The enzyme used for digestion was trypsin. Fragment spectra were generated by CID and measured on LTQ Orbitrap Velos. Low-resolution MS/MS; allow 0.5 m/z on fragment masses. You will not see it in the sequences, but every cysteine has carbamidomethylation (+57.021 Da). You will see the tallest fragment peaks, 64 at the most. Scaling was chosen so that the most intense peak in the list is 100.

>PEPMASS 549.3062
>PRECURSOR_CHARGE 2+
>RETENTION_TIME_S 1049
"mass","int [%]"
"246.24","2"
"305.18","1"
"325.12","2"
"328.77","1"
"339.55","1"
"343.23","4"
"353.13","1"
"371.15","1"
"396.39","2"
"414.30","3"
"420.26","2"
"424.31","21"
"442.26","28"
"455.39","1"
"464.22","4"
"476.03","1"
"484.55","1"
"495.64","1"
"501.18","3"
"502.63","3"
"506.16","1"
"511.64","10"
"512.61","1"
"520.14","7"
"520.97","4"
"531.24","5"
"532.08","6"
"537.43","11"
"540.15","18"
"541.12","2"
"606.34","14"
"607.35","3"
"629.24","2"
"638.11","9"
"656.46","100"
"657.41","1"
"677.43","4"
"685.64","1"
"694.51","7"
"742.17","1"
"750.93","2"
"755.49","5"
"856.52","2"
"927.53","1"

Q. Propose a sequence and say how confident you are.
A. VAATVPGQAGAR
Posterior probability: 0.99

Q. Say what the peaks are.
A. y7 (656.46); b5 (442.26); b5-H2O (424.31); precursor-H2O^2 (540.15); y8 (755.49); y10^2 (464.22); b4 (343.23); a5 (414.30); y2 (246.24); y7 13C (657.41)